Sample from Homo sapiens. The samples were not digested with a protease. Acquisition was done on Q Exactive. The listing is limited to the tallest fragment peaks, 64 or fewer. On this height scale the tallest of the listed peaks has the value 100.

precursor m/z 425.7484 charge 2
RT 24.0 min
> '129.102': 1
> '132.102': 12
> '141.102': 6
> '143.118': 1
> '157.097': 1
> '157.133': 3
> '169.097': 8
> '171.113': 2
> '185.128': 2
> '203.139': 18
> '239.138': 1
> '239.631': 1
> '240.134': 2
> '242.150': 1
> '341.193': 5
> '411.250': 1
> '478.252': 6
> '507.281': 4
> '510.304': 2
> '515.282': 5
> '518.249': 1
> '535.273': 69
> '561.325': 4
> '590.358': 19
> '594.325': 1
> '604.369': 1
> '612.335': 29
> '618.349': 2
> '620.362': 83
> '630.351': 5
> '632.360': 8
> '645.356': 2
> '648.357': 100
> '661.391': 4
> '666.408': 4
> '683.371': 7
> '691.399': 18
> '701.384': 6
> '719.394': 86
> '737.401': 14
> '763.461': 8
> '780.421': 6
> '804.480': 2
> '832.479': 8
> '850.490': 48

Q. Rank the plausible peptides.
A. SPRHGLAL
Est. probability: 99%

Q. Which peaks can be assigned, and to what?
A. 132.10 (y1), 203.14 (y2), 510.30 (y5), 666.41 (y6), 763.46 (y7), 341.19 (b3), 478.25 (b4), 239.63 (b4++), 535.27 (b5), 648.36 (b6), 719.39 (b7), 185.13 (y2-H2O), 518.25 (b5-NH3), 630.35 (b6-H2O), 701.38 (b7-H2O), 157.10 (a2), 507.28 (a5), 620.36 (a6), 691.40 (a7), 850.49 (precursor), 143.12 (internal-GL-CO), 171.11 (internal-GL), 242.15 (internal-GLA), 561.33 (internal-PRHGL), 632.36 (internal-PRHGLA)

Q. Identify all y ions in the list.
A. y1, y2, y5, y6 and y7.

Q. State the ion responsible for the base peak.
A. It is b6 at m/z 648.357: the first 6 residues (SPRHGL), charge 1+.